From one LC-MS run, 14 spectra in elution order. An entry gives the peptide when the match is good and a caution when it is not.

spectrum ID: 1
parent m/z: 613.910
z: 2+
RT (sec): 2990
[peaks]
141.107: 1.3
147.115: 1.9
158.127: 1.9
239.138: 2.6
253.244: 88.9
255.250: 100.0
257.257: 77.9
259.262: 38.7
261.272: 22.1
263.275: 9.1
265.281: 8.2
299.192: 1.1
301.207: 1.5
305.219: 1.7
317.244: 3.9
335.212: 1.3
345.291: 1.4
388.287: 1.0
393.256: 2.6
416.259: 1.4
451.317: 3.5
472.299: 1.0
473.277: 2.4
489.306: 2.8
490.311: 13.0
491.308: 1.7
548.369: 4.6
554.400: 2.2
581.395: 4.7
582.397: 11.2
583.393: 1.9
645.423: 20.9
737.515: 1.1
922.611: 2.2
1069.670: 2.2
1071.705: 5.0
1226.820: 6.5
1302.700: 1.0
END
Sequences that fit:
  (+42.01)-ISLIIPPK(+304.21) | 90%
Chemical formula: C53[13C]7H104N10[15N]2O14
Order not fixed by the main ion series: S2-I5
Marked peaks: 645.423 y3 | 1071.705 y7 | 548.369 y2 | 451.317 y1

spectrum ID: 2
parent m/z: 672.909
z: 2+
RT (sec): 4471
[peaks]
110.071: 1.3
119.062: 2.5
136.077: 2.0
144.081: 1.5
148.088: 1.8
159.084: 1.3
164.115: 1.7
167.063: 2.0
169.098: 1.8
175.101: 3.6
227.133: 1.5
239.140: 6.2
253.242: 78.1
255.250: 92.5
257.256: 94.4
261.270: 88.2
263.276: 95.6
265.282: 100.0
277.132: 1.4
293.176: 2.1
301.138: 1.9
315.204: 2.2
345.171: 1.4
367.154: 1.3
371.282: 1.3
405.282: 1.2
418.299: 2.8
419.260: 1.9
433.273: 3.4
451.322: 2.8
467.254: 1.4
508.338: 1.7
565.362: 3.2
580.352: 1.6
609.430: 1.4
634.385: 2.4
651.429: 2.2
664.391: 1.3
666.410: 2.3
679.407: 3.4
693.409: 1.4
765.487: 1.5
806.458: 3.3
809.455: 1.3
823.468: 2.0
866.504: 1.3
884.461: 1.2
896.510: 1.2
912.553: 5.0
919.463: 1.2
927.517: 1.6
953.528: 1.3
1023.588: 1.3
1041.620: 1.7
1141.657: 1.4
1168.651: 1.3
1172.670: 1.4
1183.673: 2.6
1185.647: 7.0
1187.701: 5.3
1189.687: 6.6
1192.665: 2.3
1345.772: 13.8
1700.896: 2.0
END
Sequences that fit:
  (+304.21)-QFVTGGK(+304.21) | 90%
Chemical formula: C49[13C]14H103N11[15N]4O16
Protein match: Vacuolar protein sorting-associated protein 41 homolog (Vps41, A0A8C2MLX3)
Location: 144-150
Protein's organism: Cricetulus griseus
Order not fixed by the main ion series: none
Marked peaks: 912.553 y6 | 679.407 b3 | 433.273 b1 | 565.362 y3 | 451.322 y1 | 666.410 y4 | 508.338 y2 | 580.352 b2 | 765.487 y5 | 664.391 precursor-NH3++ | 405.282 a1

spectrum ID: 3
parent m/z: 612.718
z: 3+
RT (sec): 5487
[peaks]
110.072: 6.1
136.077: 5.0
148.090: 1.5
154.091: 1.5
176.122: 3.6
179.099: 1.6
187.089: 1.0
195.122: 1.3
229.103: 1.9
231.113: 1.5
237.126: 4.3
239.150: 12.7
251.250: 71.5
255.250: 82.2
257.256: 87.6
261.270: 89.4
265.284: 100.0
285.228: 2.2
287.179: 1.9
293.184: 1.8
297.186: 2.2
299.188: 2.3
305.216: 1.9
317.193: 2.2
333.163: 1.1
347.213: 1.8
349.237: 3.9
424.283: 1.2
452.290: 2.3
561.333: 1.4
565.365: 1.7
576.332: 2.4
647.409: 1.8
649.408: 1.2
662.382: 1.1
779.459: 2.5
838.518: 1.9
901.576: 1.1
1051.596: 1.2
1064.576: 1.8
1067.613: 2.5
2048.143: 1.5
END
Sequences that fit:
  (+304.21)-FLVDSSK(+304.21)K(+304.21) | 90%
Chemical formula: C66[13C]21H145N13[15N]6O22
Protein match: Glutathione peroxidase (Gpx8, A0A9J7JGT2)
Location: 154-161
Protein's organism: Cricetulus griseus
Order not fixed by the main ion series: V3-D4, S5-K8
Marked peaks: 779.459 b4 | 452.290 b1 | 305.216 cleaved tag | 565.365 b2 | 424.283 a1

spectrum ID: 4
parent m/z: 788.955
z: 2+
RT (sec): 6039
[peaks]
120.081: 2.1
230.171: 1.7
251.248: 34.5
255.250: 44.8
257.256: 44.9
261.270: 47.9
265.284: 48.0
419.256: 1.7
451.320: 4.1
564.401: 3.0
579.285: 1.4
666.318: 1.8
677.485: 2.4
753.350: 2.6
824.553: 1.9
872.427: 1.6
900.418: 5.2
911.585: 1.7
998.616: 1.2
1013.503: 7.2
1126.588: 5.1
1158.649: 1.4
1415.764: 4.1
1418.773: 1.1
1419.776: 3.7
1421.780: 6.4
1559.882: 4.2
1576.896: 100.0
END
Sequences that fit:
  (+304.21)-NC(+57.02)SSFLIK(+304.21) | 90%
Chemical formula: C58[13C]14H119N13[15N]4O19S
Order not fixed by the main ion series: none
Marked peaks: 1576.896 precursor | 1013.503 b6 | 900.418 b5 | 1126.588 b7 | 451.320 y1 | 564.401 y2 | 753.350 b4 | 677.485 y3 | 120.081 imm F | 824.553 y4 | 666.318 b3 | 419.256 b1 | 911.585 y5 | 872.427 a5 | 579.285 b2 | 1158.649 y7 | 998.616 y6

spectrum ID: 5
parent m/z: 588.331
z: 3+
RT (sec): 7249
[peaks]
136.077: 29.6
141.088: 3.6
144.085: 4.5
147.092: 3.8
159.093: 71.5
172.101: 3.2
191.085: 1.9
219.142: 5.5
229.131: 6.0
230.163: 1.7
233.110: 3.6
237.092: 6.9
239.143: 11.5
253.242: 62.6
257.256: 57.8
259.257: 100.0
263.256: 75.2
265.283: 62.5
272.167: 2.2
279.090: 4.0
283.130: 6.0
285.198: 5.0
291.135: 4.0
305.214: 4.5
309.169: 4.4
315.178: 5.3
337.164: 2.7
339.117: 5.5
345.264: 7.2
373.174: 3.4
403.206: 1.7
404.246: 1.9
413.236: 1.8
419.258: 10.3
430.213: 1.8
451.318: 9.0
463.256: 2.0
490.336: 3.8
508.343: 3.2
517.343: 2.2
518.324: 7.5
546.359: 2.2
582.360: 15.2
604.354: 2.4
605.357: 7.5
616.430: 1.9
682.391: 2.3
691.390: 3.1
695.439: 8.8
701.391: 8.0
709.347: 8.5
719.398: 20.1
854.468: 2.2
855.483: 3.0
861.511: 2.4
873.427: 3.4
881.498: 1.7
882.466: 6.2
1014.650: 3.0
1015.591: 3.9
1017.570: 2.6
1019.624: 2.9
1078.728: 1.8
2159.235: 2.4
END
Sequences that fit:
  (+304.21)-NVSNYWLMK(+304.21) | 99%
Chemical formula: C69[13C]14H129N15[15N]4O20S
Order not fixed by the main ion series: none
Marked peaks: 159.093 imm W | 136.077 imm Y | 719.398 b4 | 582.360 y2 | 419.258 b1 | 451.318 y1 | 695.439 y3 | 701.391 b4-H2O | 605.357 b3 | 518.324 b2 | 882.466 b5 | 305.214 cleaved tag | 490.336 a2 | 854.468 a5

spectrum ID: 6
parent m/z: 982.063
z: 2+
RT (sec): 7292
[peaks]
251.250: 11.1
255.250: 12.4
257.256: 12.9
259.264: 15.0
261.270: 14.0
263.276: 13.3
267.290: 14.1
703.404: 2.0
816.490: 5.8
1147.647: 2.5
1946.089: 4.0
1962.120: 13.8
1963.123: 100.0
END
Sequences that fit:
  (+304.21)-QGNVLPLWGNEK(+304.21) | 60%
  other | 40%
Marked peaks: 1963.123 precursor | 816.490 b5 | 1147.647 y7 | 703.404 b4

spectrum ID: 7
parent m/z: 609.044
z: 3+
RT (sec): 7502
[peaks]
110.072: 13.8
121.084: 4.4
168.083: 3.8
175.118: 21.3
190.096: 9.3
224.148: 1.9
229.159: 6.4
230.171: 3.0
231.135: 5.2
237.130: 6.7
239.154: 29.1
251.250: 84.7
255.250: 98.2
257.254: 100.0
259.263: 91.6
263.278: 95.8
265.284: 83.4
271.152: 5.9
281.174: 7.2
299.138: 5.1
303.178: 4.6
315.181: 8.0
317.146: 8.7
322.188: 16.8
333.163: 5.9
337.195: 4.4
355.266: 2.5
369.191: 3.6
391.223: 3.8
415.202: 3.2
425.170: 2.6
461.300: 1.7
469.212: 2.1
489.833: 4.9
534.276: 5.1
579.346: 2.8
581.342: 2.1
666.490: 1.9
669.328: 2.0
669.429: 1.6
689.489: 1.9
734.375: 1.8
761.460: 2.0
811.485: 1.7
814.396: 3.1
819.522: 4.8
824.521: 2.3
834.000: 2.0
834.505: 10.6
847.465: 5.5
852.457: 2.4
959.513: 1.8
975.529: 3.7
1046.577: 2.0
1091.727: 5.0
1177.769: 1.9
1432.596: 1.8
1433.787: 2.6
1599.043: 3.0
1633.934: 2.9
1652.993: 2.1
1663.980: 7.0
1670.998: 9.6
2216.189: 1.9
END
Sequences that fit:
  (+304.21)-K(+304.21)LQLSLPDFR | 90%
Chemical formula: C72[13C]14H143N17[15N]4O21
Order not fixed by the main ion series: K1-L2, S5-L6, P7-D8
Marked peaks: 175.118 y1 | 322.188 y2 | 847.465 y7 | 534.276 y4 | 1091.727 b4 | 489.833 b3++ | 975.529 y8 | 734.375 y6

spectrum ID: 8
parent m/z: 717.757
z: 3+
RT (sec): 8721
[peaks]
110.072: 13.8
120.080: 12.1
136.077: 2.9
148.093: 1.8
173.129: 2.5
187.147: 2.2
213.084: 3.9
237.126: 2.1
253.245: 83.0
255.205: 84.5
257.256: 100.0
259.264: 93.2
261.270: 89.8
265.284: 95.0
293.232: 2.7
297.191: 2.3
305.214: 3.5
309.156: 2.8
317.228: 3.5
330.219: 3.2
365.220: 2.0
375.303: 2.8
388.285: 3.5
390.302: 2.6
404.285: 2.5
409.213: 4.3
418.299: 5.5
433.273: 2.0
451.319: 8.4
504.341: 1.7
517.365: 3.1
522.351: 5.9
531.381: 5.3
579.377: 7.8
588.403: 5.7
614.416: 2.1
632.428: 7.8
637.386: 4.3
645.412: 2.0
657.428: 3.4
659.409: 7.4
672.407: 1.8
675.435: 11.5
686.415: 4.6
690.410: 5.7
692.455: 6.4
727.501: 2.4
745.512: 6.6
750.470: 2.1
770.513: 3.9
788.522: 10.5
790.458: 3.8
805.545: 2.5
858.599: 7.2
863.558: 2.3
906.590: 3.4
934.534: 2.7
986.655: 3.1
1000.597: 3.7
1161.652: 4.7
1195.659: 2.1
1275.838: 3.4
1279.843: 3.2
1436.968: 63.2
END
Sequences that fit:
  (+304.21)-VIASLPDLTFMHAK(+304.21) | 90%
Chemical formula: C87[13C]14H165N19[15N]4O25S
Protein match: Aftiphilin isoform X2 (Aftph, A0A9J7KEX4)
Location: 929-942
Protein's organism: Cricetulus griseus
Order not fixed by the main ion series: P6-D7, L8-F10
Marked peaks: 110.072 imm H | 120.080 imm F | 675.435 b4 | 788.522 b5 | 451.319 y1 | 659.409 y3 | 522.351 y2 | 588.403 b3 | 770.513 b5-H2O | 790.458 y4 | 1000.597 b7 | 305.214 cleaved tag | 657.428 b4-H2O | 517.365 b2 | 404.285 b1

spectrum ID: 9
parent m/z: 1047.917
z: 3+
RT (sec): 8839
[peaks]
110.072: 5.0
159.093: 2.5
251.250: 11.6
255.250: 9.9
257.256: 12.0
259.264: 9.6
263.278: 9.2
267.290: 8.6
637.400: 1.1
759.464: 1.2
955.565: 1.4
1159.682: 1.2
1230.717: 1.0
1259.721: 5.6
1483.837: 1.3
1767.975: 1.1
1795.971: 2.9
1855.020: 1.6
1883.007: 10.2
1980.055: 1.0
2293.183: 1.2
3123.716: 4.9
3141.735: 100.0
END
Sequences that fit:
  (+304.21)-AGQVVTIWAAGAGATHSPPTDLVWK(+304.21) | 90%
Chemical formula: C132[13C]14H227N33[15N]4O39
Order not fixed by the main ion series: A1-V5, T6-W8, A10-T15, P19-D21, L22-V23, W24-K25
Marked peaks: 3141.735 precursor | 1883.007 b17 | 1259.721 y8 | 110.072 imm H | 1795.971 b16 | 159.093 imm W | 1855.020 a17 | 1483.837 y10 | 1159.682 b8 | 2293.183 b21 | 759.464 b5 | 637.400 y2 | 1767.975 a16 | 1230.717 b9 | 1980.055 b18

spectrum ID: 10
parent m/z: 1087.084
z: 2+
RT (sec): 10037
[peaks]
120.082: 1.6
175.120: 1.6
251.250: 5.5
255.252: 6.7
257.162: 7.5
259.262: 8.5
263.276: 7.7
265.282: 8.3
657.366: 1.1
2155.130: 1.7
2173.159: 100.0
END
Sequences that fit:
  (+304.21)-NVFSDEFIFLPGNTLR | 60%
  other | 40%
Marked peaks: 2173.159 precursor | 175.120 y1 | 120.082 imm F | 657.366 y6

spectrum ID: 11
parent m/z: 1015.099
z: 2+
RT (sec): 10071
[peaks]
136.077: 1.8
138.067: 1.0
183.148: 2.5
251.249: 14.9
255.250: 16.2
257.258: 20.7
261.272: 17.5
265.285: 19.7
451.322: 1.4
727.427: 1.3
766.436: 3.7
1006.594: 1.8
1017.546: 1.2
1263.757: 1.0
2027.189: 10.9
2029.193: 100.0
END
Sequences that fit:
  (+304.21)-SNFLPLLNVEFK(+304.21) | 90%
Chemical formula: C84[13C]14H155N17[15N]4O24
Order not fixed by the main ion series: S1-L4, P5-V9, E10-F11
Marked peaks: 2029.193 precursor | 766.436 b4 | 1006.594 precursor-NH3++ | 451.322 y1 | 727.427 y3 | 1263.757 y8

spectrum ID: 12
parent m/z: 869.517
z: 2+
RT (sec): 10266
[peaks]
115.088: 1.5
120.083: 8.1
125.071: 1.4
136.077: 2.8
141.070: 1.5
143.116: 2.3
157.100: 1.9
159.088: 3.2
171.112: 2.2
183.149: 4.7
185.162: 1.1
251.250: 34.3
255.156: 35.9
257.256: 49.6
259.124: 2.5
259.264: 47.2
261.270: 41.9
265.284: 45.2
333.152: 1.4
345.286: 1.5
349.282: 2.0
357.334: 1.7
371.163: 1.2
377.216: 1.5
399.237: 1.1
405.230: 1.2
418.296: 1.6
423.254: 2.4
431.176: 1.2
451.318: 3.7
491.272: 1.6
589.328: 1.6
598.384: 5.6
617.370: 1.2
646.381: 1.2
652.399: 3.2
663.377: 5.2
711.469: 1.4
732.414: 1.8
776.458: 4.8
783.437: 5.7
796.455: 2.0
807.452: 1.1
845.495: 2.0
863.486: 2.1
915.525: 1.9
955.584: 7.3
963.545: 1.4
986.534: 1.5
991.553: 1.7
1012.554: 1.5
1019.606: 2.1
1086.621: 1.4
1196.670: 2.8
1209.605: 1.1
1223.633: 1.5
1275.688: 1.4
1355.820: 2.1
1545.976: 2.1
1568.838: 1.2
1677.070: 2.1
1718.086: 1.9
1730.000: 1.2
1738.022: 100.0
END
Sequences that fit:
  (+304.21)-LSFMPFFLK(+304.21) | 90%
Chemical formula: C74[13C]14H134N12[15N]4O17S
Order not fixed by the main ion series: S2-F3, P5-F6, F7-L8
Marked peaks: 1738.022 precursor | 955.584 y5 | 783.437 b4 | 451.318 y1 | 652.399 b3 | 418.296 b1 | 1086.621 y6 | 711.469 y3

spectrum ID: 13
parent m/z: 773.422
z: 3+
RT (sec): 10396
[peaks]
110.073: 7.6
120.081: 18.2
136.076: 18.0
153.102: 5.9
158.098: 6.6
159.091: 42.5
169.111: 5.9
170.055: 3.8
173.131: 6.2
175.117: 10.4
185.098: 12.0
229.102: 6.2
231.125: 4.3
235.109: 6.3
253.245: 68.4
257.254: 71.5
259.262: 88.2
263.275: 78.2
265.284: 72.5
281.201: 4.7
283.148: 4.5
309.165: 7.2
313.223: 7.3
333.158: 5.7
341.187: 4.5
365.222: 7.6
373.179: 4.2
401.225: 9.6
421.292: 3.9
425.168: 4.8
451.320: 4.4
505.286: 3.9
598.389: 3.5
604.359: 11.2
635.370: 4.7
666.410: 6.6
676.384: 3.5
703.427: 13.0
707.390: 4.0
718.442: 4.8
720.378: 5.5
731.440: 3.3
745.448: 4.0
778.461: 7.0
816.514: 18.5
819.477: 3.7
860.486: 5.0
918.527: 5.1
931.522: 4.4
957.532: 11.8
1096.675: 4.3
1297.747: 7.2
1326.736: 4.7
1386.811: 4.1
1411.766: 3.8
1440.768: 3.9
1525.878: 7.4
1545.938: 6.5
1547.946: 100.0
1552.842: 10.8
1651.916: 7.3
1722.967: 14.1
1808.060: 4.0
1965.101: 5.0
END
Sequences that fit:
  (+304.21)-EAVVLPMWMPDFFK(+304.21) | 99%
Chemical formula: C99[13C]14H170N18[15N]4O25S2
Order not fixed by the main ion series: E1-A2, P6-M9
Marked peaks: 159.091 imm W | 816.514 b5 | 120.081 imm F | 703.427 b4 | 957.532 y5 | 604.359 b3 | 860.486 y4 | 451.320 y1 | 745.448 y3 | 505.286 b2 | 1440.768 b10-H2O | 598.389 y2

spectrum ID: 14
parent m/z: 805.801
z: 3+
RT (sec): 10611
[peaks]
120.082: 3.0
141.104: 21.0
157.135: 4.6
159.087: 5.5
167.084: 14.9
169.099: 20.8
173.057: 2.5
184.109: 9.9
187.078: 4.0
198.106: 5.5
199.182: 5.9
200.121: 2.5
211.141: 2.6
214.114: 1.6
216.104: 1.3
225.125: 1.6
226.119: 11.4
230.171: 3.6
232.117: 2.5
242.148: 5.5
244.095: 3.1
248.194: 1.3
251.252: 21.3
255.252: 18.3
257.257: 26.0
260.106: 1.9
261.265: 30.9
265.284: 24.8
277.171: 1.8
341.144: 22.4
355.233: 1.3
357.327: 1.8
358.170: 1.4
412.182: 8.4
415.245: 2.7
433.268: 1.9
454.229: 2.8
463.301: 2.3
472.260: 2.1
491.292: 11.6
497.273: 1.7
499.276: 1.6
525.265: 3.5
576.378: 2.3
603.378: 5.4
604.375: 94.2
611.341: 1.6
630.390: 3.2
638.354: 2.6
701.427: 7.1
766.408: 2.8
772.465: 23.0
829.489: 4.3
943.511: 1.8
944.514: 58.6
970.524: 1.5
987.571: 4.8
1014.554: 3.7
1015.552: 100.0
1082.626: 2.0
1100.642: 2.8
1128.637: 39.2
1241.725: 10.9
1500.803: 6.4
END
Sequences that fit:
  (+304.21)-ASLQTVDIRLAQLEDLIGR | 55%
  (+304.21)-PLFFGEGTVLRQVDTK(+304.21) | 15%
  other | 30%
More than one sequence is compatible with the scan.
Marked peaks for the first candidate: 701.427 b10++ | 1014.554 y9 | 576.378 b3 | 472.260 y8++ | 943.511 y8 | 499.276 y9-NH3++ | 970.524 b15-H2O++

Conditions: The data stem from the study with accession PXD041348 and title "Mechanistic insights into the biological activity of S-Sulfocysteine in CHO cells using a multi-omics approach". Species sampled: Cricetulus griseus. Recorded for this sample: run type: fraction series; strain: CHO-K1 GS; material: cells; extract: tryptic peptides, high pH reversed-phase fraction; fraction: fraction 4. enzyme=trypsin. Spectrometer: timsTOF Pro.